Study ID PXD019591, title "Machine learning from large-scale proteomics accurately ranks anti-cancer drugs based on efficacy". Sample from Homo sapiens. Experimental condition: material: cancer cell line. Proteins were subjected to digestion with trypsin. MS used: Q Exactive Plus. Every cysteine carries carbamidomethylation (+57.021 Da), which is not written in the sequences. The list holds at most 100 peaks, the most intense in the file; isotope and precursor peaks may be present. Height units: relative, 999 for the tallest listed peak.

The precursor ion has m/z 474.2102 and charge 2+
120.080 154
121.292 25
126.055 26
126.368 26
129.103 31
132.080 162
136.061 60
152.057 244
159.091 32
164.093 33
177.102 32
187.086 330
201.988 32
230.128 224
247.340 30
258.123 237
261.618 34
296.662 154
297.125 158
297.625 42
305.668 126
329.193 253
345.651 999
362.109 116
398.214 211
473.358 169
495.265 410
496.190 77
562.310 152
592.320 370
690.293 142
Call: AWPPS(ph)PGR, confident, 99%
Calculated mass: 946.4062 Da
Precursor error: -0.4 ppm
From protein: Junctional cadherin 5-associated protein (JCAD, Q9P266)
Position in protein: 927-934
Species: Homo sapiens
Measured neutral mass: 946.406 Da
Explained peaks: 159.091 immonium W; 230.128 a2; 258.123 b2; 296.662 y6-H3PO4(2+); 297.125 y5(2+); 297.625 y5(2+) 13C; 329.193 y3; 345.651 y6(2+); 362.109 internal PPS(ph); 398.214 y4-H3PO4; 495.265 y5-H3PO4; 496.190 y4; 592.320 y6-H3PO4; 690.293 y6